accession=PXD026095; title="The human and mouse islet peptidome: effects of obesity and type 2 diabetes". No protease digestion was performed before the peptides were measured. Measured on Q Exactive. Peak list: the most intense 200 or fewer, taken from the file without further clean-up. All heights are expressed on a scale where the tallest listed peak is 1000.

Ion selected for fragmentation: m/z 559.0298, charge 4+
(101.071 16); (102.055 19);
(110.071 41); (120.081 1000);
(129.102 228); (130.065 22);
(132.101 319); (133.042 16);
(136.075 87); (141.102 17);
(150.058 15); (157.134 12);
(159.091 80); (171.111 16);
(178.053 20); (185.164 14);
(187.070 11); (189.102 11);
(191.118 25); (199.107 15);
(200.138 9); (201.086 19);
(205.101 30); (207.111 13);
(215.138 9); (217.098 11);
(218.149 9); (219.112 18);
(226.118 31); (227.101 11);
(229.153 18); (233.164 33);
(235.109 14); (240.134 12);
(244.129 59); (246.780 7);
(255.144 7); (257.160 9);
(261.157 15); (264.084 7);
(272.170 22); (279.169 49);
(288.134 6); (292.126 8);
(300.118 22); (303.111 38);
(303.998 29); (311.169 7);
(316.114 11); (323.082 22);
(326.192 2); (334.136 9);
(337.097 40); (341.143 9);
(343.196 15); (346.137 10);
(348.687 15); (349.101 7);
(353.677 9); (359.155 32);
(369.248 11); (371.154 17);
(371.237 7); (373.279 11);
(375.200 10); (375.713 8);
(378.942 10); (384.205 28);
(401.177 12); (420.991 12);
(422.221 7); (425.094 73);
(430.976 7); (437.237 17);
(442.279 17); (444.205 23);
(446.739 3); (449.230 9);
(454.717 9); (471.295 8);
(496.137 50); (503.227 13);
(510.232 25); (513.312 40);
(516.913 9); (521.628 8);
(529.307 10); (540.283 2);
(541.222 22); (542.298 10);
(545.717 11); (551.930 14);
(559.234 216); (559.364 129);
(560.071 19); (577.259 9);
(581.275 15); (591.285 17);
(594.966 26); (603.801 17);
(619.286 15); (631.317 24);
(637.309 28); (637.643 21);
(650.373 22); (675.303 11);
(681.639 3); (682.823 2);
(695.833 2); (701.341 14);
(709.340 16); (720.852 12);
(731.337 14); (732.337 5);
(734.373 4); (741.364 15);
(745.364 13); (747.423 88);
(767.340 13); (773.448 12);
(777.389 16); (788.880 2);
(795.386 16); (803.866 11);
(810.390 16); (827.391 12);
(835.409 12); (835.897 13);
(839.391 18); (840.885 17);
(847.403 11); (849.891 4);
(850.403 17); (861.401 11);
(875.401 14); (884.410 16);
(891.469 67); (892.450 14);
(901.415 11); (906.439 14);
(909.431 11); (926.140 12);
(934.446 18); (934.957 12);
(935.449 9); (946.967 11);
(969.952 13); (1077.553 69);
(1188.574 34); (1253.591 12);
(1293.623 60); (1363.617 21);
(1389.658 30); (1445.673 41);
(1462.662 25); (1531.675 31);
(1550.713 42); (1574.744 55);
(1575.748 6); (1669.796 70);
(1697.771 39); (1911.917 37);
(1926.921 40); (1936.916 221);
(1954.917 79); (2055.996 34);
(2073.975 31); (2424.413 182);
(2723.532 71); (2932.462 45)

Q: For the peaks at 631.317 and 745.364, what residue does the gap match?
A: Spacing 114.047 -> asparagine (N), residue mass 114.043.

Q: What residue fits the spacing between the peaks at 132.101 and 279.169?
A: The observed gap, 147.068, agrees with the residue mass of phenylalanine (F), 147.068.

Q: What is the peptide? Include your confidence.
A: KDVC[+57.0215]KNYQEAKDAFLGSFL
Match probability: 0.99
Other candidates: n/a

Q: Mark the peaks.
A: 132.101 y1+, 279.169 y2+, 244.129 b2+, 343.196 b3+, 503.227 b4+, 631.317 b5+, 745.364 b6+, 454.717 b7++, 682.823 b11++, 1550.713 b13+, 1697.771 b14+, 934.446 b16++, 1954.917 b17+, 701.341 b18+++, 261.157 y2-H2O+, 226.118 b2-H2O+, 227.101 b2-NH3+, 510.232 b8-NH3++, 1462.662 b12-NH3+, 731.337 b12-H2O++, 767.340 b13-NH3++, 840.885 b14-NH3++, 1936.916 b17-H2O+, 1669.796 a14+, 1926.921 a17+, 171.111 int. LG, 187.070 int. DA, 191.118 int. AF-CO, 200.138 int. AK, 201.086 int. EA, 207.111 int. SF-CO, 217.098 int. SF-H2O, 219.112 int. AF, 235.109 int. SF, 292.126 int. YQ, 334.136 int. DAF, 444.205 int. EAKD, 101.071 imm Q, 102.055 imm E, 120.081 imm F, 133.042 imm C(cam), 136.075 imm Y

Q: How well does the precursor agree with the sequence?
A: Referenced to the computed m/z of 559.0294, the error is +0.7 ppm.